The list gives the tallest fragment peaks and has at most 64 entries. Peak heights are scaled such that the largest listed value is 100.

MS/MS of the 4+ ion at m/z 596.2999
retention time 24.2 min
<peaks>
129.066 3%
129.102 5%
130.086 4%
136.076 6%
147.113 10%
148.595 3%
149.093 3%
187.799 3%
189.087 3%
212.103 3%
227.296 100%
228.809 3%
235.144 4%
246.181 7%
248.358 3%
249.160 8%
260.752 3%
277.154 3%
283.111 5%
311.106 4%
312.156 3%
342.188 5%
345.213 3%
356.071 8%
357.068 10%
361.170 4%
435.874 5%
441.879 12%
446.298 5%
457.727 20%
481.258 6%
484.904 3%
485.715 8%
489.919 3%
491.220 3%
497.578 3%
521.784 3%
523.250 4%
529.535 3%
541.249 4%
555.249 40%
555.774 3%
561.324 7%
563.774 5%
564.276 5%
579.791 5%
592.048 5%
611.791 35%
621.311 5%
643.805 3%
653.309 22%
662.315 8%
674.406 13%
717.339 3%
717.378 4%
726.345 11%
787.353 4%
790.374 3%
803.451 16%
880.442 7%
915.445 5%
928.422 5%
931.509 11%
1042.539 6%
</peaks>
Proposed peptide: RGAGM(diox)PGQHGQITQQELDTVVK
Match probability: 0.85
Alternatives: anything else (prob. 0.15)
PTMs: dioxidation on M5; Formula: C98H164N32O35S; Mass error: -2.2 ppm; Bonds covered: 13 of 21; Residues the ladder does not order: R1-G4, M5-Q8, H9-G10, T19-V20
Identified fragments:
- 129.066: int(GA)
- 129.102: y1-H2O
- 130.086: y1-NH3
- 147.113: y1
- 246.181: y2
- 342.188: b4
- 441.879: b13^3+
- 446.298: y4
- 491.220: b10^2+
- 555.249: b11^2+
- 561.324: y5
- 592.048: parent-NH3^4+
- 611.791: b12^2+
- 653.309: b13-H2O^2+
- 662.315: b13^2+
- 674.406: y6
- 717.339: b14-H2O^2+
- 726.345: b14^2+
- 787.353: b8
- 790.374: b15^2+
- 803.451: y7
- 931.509: y8
- 1042.539: y9-NH3

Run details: Organism: Homo sapiens. Carotid endarterectomy specimens from symptomatic and asymptomatic patients were dissected into the maximally diseased plaque zone and adjacent marginal zones. Extracellular vesicles were isolated from each region and profiled by label-free proteomics alongside a subset of intact tissues. The aim is to see how the plaque vesicle proteome differs by symptom status and tissue region. The peptides result from digestion with trypsin. MS/MS on Orbitrap Exploris 480, fragmentation by HCD.